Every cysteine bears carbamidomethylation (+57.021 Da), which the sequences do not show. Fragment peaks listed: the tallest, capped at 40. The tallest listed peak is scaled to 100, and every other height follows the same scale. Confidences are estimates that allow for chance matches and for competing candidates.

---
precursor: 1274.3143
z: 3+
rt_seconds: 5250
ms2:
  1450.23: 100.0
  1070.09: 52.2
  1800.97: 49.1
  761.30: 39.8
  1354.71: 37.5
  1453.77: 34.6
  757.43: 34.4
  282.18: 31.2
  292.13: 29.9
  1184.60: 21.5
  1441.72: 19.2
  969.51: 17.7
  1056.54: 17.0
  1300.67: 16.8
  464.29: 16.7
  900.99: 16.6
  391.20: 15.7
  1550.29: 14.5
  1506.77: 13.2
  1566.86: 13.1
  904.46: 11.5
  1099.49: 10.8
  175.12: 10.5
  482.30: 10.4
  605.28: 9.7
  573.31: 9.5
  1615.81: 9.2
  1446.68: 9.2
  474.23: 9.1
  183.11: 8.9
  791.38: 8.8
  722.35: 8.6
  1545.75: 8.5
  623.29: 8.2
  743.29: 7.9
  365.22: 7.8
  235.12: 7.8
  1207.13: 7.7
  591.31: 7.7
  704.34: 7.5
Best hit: VTVYQMSLPSDSTGTDPIQPHIVGIQSPDQQAALAR, highly likely
Mods: none
Calculated mass: 3819.9102 Da
Backbone bonds with an ion: 15 of 35
Protein match: Evolutionarily conserved signaling intermediate in Toll pathway, mitochondrial (Ecsit, A0A9J7GY04)
Protein positions: 279-314
Order not shown by the fragments: V1-Q5, P9-D11, S12-D16, P17-Q19, P20-H21, G24-I25, P28-D29, Q30-A35
Peak assignments: 175.12 y(1)+ +R, 757.43 y(7)+, 969.51 y(9)+ +PD, 1056.54 y(10)+ +S, 1184.60 y(11)+ +Q, 1354.71 y(13)+ +GI, 1453.77 y(14)+ +V, 1566.86 y(15)+ +I, 1800.97 y(17)+ +PH, 900.99 y(17)++, 1070.09 y(20)++ +PIQ, 1300.67 y(25)++, 1450.23 y(28)++ +PSD, 1506.77 y(29)++ +L, 1550.29 y(30)++ +S, 1615.81 y(31)++ +M, 591.31 b(5)+, 722.35 b(6)+ +M, 1441.72 y(28)-NH3++, 183.11 b(2)-H2O+, 282.18 b(3)-H2O+, 573.31 b(5)-H2O+, 704.34 b(6)-H2O+, 791.38 b(7)-H2O+, 904.46 b(8)-H2O+, 235.12 int. PH, 292.13 int. YQ, 391.20 int. VYQ

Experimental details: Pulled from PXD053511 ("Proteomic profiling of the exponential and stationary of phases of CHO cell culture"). In terms of species, the sample is from Cricetulus griseus. Recorded for this sample: strain: CHO-K1GS (non-antibody producing); material: cell pellet; medium: CD FortiCHO with 4 mM L-glutamine; treatment: cycloheximide before harvest; dose: 100 µg/ml for 5 min; time: 96 h (exponential phase). Digestion of the proteins employed trypsin. Instrument = Orbitrap Eclipse; fragmentation = HCD.